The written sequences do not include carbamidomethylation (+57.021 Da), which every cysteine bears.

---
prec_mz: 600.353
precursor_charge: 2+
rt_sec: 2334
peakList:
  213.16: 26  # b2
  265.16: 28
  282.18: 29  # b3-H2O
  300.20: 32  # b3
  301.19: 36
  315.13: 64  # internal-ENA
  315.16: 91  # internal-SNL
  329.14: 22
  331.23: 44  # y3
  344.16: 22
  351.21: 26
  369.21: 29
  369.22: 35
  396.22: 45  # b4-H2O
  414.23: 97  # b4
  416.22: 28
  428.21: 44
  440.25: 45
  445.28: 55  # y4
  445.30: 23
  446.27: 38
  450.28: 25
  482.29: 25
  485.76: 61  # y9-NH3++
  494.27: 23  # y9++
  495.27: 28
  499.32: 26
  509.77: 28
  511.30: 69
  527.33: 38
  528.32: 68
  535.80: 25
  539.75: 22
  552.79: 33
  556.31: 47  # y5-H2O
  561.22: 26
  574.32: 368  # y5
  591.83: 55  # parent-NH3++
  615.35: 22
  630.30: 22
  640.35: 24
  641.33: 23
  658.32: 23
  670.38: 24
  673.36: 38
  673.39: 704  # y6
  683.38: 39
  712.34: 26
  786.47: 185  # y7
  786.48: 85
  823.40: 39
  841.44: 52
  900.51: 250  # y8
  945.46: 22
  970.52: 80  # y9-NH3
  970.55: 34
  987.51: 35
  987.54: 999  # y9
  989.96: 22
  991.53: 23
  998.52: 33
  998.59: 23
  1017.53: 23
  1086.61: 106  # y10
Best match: LVSNLVENALK
Certainty: 0.99
Competing matches: -
Modified residues: none
Theoretical neutral mass: 1198.6921 Da
Bonds covered: 8 of 10
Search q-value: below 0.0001
Organism: Caulobacter vibrioides
Neutral mass: 1198.691 Da
Order not shown by the fragments: A9-K11

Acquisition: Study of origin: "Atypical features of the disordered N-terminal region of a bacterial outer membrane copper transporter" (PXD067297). Source species: Caulobacter vibrioides NA1000. The digest was prepared with trypsin. The instrument in this experiment was timsTOF Pro.